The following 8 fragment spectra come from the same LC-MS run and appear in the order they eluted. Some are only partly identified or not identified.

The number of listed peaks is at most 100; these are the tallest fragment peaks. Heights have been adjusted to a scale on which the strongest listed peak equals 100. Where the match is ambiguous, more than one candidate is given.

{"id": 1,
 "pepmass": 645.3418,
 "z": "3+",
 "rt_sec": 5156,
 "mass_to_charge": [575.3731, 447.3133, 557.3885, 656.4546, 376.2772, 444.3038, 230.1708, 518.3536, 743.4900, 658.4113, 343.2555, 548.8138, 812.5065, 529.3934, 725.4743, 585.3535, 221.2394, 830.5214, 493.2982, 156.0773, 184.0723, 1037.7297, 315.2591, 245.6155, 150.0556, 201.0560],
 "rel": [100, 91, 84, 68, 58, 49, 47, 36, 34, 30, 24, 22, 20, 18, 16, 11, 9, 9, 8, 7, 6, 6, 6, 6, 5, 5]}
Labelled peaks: 376.2772 [y1], 447.3133 [y2], 518.3536 [y3], 575.3731 [y4], 343.2555 [b1], 444.3038 [b2], 557.3885 [b3], 656.4546 [b4], 743.4900 [b5], 830.5214 [b6], 658.4113 [y5-CH4SO], 725.4743 [b5-H2O], 812.5065 [b6-H2O], 315.2591 [a1], 529.3934 [a3], 230.1708 [whole tag]
Suggested sequence: (tmt)-ITLVSSGS(ph)GTM(ox)GAAK(tmt)
Confidence: 65%
Alternative assignments: (tmt)-ITLVSSGSGT(ph)M(ox)GAAK(tmt) [30%]
The site of the modification is ambiguous.
Precursor neutral mass: 1933.004 Da

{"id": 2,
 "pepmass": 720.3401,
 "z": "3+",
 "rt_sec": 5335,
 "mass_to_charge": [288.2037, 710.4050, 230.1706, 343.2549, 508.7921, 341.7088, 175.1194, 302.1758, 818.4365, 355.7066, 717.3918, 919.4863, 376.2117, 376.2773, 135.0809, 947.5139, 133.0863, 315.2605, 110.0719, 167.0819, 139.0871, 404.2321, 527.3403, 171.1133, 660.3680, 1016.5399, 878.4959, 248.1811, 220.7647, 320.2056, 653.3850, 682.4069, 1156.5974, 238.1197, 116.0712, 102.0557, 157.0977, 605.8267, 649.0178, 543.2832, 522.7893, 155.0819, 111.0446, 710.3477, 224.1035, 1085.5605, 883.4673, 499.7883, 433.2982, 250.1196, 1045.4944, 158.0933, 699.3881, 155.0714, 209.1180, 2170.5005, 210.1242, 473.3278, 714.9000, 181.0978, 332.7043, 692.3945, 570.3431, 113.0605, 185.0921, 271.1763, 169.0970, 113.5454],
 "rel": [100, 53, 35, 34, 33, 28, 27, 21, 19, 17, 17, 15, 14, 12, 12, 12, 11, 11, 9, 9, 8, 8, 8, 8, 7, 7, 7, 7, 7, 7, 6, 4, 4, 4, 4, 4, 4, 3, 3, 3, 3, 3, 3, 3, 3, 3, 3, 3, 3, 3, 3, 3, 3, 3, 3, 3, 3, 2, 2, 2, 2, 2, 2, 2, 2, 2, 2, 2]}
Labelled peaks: 175.1194 [y1], 288.2037 [y2], 660.3680 [y6], 717.3918 [y7], 818.4365 [y8], 919.4863 [y9], 1016.5399 [y10], 343.2549 [b1], 527.3403 [b3], 158.0933 [y1-NH3], 271.1763 [y2-NH3], 1085.5605 [y11-H3PO4], 543.2832 [y11-H3PO4++], 1156.5974 [y12-H3PO4], 653.3850 [b5-H3PO4], 710.4050 [b6-H3PO4], 878.4959 [b8-H3PO4], 1045.4944 [b9-H3PO4], 315.2605 [a1], 155.0819 [internal GP], 157.0977 [internal PS-CO], 167.0819 [internal PS-H2O], 169.0970 [internal PA], 171.1133 [internal AV], 185.0921 [internal PS], 230.1706 [whole tag]
Suggested sequence: (tmt)-LPSGS(ph)GPAS(ph)PTTGSAVDIR
Confidence: 98%
Mods: a TMT 6/10/11-plex tag on the N-terminus, phosphorylation on S5 and phosphorylation on S9
Share of listed intensity explained: 58%
Precursor neutral mass: 2157.998 Da

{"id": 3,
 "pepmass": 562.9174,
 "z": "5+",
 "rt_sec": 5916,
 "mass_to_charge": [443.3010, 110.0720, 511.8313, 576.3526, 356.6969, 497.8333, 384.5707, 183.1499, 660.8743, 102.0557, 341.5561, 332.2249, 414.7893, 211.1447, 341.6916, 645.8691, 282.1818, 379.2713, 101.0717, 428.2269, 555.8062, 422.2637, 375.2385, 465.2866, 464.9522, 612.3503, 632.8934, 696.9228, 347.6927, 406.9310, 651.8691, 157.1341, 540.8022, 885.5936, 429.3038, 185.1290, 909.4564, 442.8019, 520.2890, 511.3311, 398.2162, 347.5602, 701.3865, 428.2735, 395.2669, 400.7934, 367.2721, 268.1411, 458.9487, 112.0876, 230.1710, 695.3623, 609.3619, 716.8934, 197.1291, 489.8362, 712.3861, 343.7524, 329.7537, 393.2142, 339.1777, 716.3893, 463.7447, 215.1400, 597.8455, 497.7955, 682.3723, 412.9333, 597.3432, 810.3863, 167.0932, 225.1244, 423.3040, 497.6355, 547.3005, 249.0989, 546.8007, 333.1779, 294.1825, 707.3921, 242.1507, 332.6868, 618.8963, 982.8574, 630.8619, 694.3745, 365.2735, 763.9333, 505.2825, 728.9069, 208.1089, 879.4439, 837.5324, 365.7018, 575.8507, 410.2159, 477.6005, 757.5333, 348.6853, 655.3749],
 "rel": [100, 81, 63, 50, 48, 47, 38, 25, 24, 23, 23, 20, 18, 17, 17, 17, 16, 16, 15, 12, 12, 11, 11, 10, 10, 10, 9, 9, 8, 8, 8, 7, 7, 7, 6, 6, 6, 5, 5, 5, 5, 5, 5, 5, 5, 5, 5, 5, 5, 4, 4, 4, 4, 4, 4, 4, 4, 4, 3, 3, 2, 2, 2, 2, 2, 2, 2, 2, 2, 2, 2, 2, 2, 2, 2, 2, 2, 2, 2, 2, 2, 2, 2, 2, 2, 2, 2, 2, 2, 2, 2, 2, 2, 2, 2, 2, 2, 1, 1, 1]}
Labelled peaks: 343.7524 [b2++], 757.5333 [b3], 379.2713 [b3++], 414.7893 [b4++], 885.5936 [b5], 443.3010 [b5++], 511.8313 [b6++], 341.5561 [b6+++], 576.3526 [b7++], 384.5707 [b7+++], 632.8934 [b8++], 422.2637 [b8+++], 696.9228 [b9++], 464.9522 [b9+++], 428.2269 [y4-H3PO4], 712.3861 [y6-H3PO4], 356.6969 [y6-H3PO4++], 463.7447 [y8-H3PO4++], 520.2890 [y9-H3PO4++], 555.8062 [y10-H3PO4++], 612.3503 [y11-H3PO4++], 660.8743 [y12-H3PO4++], 157.1341 [internal LA-CO], 183.1499 [internal PL-CO], 185.1290 [internal LA], 211.1447 [internal PL], 242.1507 [internal LQ], 282.1818 [internal PLA], 395.2669 [internal PLAI], 609.3619 [internal PLAIVD], 101.0717 [immonium Q], 102.0557 [immonium E], 110.0720 [immonium H], 112.0876 [immonium R-NH3], 230.1710 [whole tag], 465.2866 [b9+++ isotope]
Suggested sequence: (tmt)-K(tmt)VAAGHELQPLAIVDQRPS(ph)SR
Confidence: 55%
Alternative assignments: (tmt)-K(tmt)VAAGHELQPLAIVDQRPSS(ph)R [45%]
The site of the modification is ambiguous.
Precursor neutral mass: 2809.551 Da

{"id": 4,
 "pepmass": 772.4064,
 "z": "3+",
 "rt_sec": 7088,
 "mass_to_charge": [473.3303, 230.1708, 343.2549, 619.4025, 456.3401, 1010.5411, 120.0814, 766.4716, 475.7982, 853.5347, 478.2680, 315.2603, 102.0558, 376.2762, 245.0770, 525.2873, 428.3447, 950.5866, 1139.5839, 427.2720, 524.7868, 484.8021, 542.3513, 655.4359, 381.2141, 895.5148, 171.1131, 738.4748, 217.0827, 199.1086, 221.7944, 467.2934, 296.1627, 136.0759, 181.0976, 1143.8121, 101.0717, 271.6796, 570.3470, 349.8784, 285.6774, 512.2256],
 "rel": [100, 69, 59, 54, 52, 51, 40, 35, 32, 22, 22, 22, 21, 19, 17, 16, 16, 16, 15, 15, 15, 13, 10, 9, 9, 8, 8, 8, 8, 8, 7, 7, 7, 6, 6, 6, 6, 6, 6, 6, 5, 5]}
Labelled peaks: 376.2762 [y1], 473.3303 [y2], 524.7868 [y7++], 343.2549 [b1], 456.3401 [b2], 619.4025 [b3], 766.4716 [b4], 895.5148 [b5], 1010.5411 [b6], 1139.5839 [b7], 542.3513 [y3-H3PO4], 271.6796 [y3-H3PO4++], 655.4359 [y4-H3PO4], 853.5347 [y6-H3PO4], 427.2720 [y6-H3PO4++], 950.5866 [y7-H3PO4], 475.7982 [y7-H3PO4++], 315.2603 [a1], 428.3447 [a2], 738.4748 [a4], 171.1131 [internal PT-CO], 181.0976 [internal PT-H2O], 199.1086 [internal PT], 217.0827 [internal ED-CO], 245.0770 [internal ED], 296.1627 [internal PPT], 101.0717 [immonium Q], 102.0558 [immonium E], 120.0814 [immonium F], 136.0759 [immonium Y], 230.1708 [whole tag], 525.2873 [y7++ isotope]
Suggested sequence: (tmt)-LIYFEDEQPPTLS(ph)PK(tmt)
Confidence: 99%
Mods: a TMT 6/10/11-plex tag on the N-terminus, phosphorylation on S13 and a TMT 6/10/11-plex tag on K15
Share of listed intensity explained: 90%
Precursor neutral mass: 2314.197 Da

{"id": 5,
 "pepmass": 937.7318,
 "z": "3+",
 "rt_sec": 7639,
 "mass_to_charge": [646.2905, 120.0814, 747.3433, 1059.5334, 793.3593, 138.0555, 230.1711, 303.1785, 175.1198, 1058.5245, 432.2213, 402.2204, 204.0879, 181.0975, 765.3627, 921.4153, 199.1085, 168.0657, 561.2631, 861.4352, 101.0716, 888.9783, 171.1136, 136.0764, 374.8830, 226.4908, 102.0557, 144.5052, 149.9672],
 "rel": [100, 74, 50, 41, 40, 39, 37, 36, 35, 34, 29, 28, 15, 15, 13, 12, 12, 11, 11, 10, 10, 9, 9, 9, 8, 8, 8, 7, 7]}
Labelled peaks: 175.1198 [y1], 303.1785 [y2], 432.2213 [y3], 561.2631 [y4], 747.3433 [y5], 1058.5245 [y8], 402.2204 [b2], 646.2905 [b4], 793.3593 [b5], 921.4153 [b6], 765.3627 [a5], 171.1136 [internal PT-CO], 181.0975 [internal PT-H2O], 199.1085 [internal PT], 101.0716 [immonium Q], 102.0557 [immonium E], 120.0814 [immonium F], 230.1711 [whole tag], 1059.5334 [y8 isotope]
Suggested sequence: (tmt)-GDEDFQS(ph)DSDSFNPTLWEEQR
Confidence: 35%
Alternative assignments: (tmt)-GDEDFQSDS(ph)DSFNPTLWEEQR [35%]; (tmt)-GDEDFQSDSDS(ph)FNPTLWEEQR [25%]
The site of the modification is ambiguous.
Precursor neutral mass: 2810.174 Da

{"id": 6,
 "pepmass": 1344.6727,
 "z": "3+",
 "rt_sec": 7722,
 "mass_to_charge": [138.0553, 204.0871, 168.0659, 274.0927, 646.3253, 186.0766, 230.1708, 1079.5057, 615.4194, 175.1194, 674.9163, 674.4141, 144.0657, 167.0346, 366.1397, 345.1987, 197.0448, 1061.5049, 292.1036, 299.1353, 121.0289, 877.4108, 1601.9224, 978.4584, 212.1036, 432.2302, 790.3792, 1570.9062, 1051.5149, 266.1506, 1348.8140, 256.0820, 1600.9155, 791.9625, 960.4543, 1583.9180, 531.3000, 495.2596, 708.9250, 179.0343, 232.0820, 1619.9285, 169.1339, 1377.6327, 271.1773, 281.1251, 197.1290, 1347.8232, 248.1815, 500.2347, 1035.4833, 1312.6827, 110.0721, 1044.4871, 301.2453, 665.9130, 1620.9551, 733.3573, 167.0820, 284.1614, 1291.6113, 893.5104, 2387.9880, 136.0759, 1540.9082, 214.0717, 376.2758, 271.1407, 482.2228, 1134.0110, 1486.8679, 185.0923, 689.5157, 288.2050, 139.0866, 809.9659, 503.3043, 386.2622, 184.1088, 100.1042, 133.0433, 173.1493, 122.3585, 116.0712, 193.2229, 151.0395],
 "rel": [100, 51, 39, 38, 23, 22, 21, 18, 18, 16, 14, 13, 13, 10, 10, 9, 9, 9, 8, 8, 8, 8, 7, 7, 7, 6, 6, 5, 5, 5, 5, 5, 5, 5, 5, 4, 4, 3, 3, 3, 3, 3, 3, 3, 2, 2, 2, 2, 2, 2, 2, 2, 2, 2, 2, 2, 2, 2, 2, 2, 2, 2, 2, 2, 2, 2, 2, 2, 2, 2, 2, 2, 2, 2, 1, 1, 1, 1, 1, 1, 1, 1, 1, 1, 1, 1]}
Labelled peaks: 175.1194 [y1], 288.2050 [y2], 615.4194 [y5], 893.5104 [y7], 1347.8232 [y9], 674.4141 [y9++], 345.1987 [b1], 432.2302 [b2], 531.3000 [b3], 646.3253 [b4], 733.3573 [b5], 790.3792 [b6], 877.4108 [b7], 978.4584 [b8], 1079.5057 [b9], 1377.6327 [b12], 271.1773 [y2-NH3], 708.9250 [y10-H3PO4++], 1600.9155 [y12-H3PO4], 960.4543 [b8-H2O], 1061.5049 [b9-H2O], 503.3043 [a3], 1051.5149 [a9], 266.1506 [internal SPV-H2O], 281.1251 [internal PNS-H2O], 284.1614 [internal SPV], 299.1353 [internal PNS], 495.2596 [internal PNSPV], 500.2347 [internal PVSES], 133.0433 [immonium C(cam)], 136.0759 [immonium Y], 230.1708 [whole tag], 674.9163 [y9++ isotope], 1601.9224 [y12-H3PO4 isotope]
Suggested sequence: (tmt)-DSVDSGSTTPNSPVSESALC(cam)IPSS(ph)PK(tmt)YDTLIIR
Confidence: 80%
Alternative assignments: (tmt)-DSVDSGSTTPNSPVSES(ph)ALC(cam)IPSSPK(tmt)YDTLIIR [5%]; (tmt)-DSVDSGSTTPNSPVS(ph)ESALC(cam)IPSSPK(tmt)YDTLIIR [5%]
The site of the modification is ambiguous.
Precursor neutral mass: 4030.996 Da

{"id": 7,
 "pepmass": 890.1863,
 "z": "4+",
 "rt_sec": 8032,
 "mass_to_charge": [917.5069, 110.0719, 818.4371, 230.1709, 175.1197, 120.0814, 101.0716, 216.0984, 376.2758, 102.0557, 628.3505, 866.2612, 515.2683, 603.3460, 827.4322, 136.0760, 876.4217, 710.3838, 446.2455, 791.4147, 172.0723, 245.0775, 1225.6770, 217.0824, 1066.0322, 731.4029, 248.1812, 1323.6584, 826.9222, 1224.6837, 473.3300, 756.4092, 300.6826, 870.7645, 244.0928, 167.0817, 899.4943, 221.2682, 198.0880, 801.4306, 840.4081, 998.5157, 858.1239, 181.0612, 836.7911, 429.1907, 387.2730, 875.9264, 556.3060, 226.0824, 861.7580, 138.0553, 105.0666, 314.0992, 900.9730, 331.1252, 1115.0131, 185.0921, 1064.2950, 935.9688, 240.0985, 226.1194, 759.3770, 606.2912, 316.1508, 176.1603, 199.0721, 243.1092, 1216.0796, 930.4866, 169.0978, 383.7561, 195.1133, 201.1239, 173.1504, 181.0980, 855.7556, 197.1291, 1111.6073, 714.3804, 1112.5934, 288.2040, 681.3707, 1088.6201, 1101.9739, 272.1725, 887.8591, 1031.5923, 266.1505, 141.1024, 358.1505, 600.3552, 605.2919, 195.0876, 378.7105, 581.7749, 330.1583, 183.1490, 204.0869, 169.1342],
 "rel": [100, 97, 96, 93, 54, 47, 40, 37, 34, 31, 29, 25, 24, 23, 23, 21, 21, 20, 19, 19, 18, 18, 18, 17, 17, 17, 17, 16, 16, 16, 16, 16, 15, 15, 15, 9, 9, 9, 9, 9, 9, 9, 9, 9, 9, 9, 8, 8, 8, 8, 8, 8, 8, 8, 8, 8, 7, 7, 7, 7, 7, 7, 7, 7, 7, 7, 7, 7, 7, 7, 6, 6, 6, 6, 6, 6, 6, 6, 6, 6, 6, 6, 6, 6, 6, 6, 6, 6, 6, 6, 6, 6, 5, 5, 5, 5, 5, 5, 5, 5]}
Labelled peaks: 175.1197 [y1], 288.2040 [y2], 387.2730 [y3], 603.3460 [y5], 731.4029 [y6], 818.4371 [y7], 917.5069 [y8], 446.2455 [b2], 840.4081 [b12++], 875.9264 [b13++], 714.3804 [y6-NH3], 899.4943 [y8-H2O], 515.2683 [b3-H3PO4], 628.3505 [b4-H3PO4], 756.4092 [b5-H3PO4], 998.5157 [b7-H3PO4], 1111.6073 [b8-H3PO4], 1224.6837 [b9-H3PO4], 681.3707 [b10-H3PO4++], 791.4147 [b12-H3PO4++], 172.0723 [internal NG], 195.0876 [internal HG], 198.0880 [internal SQ-H2O], 199.0721 [internal SE-H2O], 216.0984 [internal SQ], 217.0824 [internal SE], 243.1092 [internal QN], 244.0928 [internal QD], 245.0775 [internal DE], 316.1508 [internal SEV], 331.1252 [internal SQD], 358.1505 [internal HGY], 429.1907 [internal HGYA], 101.0716 [immonium Q], 102.0557 [immonium E], 110.0719 [immonium H], 120.0814 [immonium F], 136.0760 [immonium Y], 230.1709 [whole tag], 1225.6770 [b9-H3PO4 isotope]
Suggested sequence: (tmt)-SES(ph)LQQNLLHGYAFSQDENGIVSQSEVIR
Confidence: 98%
Mods: a TMT 6/10/11-plex tag on the N-terminus and phosphorylation on S3
Share of listed intensity explained: 64%
Precursor neutral mass: 3556.716 Da

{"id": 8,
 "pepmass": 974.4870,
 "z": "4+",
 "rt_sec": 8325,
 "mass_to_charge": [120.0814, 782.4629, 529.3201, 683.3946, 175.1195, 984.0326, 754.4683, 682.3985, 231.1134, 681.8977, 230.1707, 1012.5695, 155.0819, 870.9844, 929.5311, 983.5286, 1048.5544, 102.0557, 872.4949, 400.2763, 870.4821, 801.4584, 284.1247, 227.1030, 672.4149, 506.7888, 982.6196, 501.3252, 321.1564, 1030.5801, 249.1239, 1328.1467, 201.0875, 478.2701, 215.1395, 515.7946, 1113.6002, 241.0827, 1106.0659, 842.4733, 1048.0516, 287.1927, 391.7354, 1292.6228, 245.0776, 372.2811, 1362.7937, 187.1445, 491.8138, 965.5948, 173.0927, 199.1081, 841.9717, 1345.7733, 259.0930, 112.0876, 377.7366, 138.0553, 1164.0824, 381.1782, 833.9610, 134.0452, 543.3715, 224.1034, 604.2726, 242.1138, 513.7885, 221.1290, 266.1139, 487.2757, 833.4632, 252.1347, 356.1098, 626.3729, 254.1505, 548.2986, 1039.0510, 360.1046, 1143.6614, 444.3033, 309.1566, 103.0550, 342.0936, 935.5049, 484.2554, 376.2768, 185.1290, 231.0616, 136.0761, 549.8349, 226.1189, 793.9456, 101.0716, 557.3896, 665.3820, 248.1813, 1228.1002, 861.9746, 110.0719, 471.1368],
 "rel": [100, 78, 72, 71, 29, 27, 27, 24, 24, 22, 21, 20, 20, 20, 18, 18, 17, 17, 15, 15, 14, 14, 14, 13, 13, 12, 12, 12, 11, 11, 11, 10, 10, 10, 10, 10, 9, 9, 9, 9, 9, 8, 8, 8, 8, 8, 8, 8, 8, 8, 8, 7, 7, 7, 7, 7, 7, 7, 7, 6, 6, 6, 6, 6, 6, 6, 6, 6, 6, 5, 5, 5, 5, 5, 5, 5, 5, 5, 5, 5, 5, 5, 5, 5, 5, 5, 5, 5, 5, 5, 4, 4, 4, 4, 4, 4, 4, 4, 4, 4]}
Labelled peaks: 175.1195 [y1], 444.3033 [y3], 557.3896 [y4], 982.6196 [y8], 491.8138 [y8++], 1362.7937 [y12], 681.8977 [y12++], 287.1927 [b1], 400.2763 [b2], 529.3201 [b3], 626.3729 [b4], 683.3946 [b5], 782.4629 [b6], 929.5311 [b7], 1030.5801 [b8], 1143.6614 [b9], 965.5948 [y8-NH3], 1345.7733 [y12-NH3], 841.9717 [y16-H3PO4++], 870.4821 [y17-H3PO4++], 983.5286 [y19-H3PO4++], 1048.0516 [y20-H3PO4++], 665.3820 [b5-H2O], 1012.5695 [b8-H2O], 372.2811 [a2], 501.3252 [a3], 754.4683 [a6], 155.0819 [internal PG], 173.0927 [internal AE-CO], 185.1290 [internal LA], 187.1445 [internal TL-CO], 199.1081 [internal EP-CO], 201.0875 [internal AE], 215.1395 [internal TL], 221.1290 [internal FT-CO], 226.1189 [internal PQ], 227.1030 [internal EP], 231.0616 [internal DD], 231.1134 [internal FT-H2O], 241.0827 [internal EE-H2O], 245.0776 [internal ED], 249.1239 [internal FT], 252.1347 [internal GPP], 254.1505 [internal PGV], 259.0930 [internal EE], 266.1139 [internal EPG-H2O], 284.1247 [internal EPG], 309.1566 [internal GPPG], 342.0936 [internal EDD-H2O], 360.1046 [internal EDD], 381.1782 [internal PEGP], 101.0716 [immonium Q], 102.0557 [immonium E], 112.0876 [immonium R-NH3], 120.0814 [immonium F], 230.1707 [whole tag], 682.3985 [y12++ isotope], 842.4733 [y16-H3PO4++ isotope], 870.9844 [y17-H3PO4++ isotope], 984.0326 [y19-H3PO4++ isotope], 1048.5544 [y20-H3PO4++ isotope]
Suggested sequence: (tmt)-GLEPGVFTLAEEDDEPEGPPGS(ph)PGPEPQTVLLRR
Confidence: 99%
Mods: a TMT 6/10/11-plex tag on the N-terminus and phosphorylation on S22
Share of listed intensity explained: 78%
Precursor neutral mass: 3893.919 Da

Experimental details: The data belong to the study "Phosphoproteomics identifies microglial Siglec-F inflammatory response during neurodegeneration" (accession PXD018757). Sample organism: Mus musculus. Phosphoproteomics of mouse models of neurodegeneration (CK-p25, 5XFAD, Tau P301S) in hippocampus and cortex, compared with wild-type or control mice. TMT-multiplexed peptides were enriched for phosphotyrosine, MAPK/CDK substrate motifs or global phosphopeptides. Enzyme: trypsin. MS/MS fragmentation: HCD.